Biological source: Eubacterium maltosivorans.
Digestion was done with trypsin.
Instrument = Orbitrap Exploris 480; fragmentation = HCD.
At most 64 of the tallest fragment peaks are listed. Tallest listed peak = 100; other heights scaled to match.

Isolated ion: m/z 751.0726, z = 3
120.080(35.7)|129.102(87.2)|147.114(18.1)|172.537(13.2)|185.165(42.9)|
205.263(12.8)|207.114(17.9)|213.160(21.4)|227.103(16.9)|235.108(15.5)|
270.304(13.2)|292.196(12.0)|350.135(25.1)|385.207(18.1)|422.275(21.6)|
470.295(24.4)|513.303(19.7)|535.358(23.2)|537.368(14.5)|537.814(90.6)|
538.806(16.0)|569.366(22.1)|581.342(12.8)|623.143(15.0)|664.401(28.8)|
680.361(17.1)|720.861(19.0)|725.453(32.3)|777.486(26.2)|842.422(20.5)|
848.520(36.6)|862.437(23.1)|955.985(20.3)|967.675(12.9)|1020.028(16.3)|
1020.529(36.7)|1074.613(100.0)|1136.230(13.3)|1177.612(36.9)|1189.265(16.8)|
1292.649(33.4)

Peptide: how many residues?
Peptide length = 20 residues.

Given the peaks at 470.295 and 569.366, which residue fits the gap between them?
The peaks are 99.071 apart, matching valine (V) with residue mass 99.068.

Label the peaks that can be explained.
147.11 [y1+ +K], 422.28 [y3+ +FK], 535.36 [y4+ +I], 664.40 [y5+ +E], 777.49 [y6+ +L], 848.52 [y7+ +A], 1074.61 [y9+ +PE], 537.81 [y9++], 1292.65 [y11+ +DC], 955.99 [y17++], 1020.03 [y18++ +K], 213.16 [b2+ +VL], 470.30 [b4+ +KE], 569.37 [b5+ +V], 725.45 [b7+ +GV], 129.10 [y1-H2O+], 185.17 [a2+], 207.11 [SF-CO internal], 227.10 [PE internal], 235.11 [SF internal], 350.14 [SFD internal], 385.21 [EVGV internal], 120.08 [F immonium], 1020.53 [y18++ isotope]

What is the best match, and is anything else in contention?
VLKEVGVSFDCPEALEIFKK (prob. 0.99)

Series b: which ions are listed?
b2, b4, b5 and b7.

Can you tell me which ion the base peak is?
Ion: y9+. m/z: 1074.613. Corresponds to the last 9 residues (PEALEIFKK), charge 1+.

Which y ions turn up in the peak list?
y1, y3, y4, y5, y6, y7, y9, y11, y17 and y18.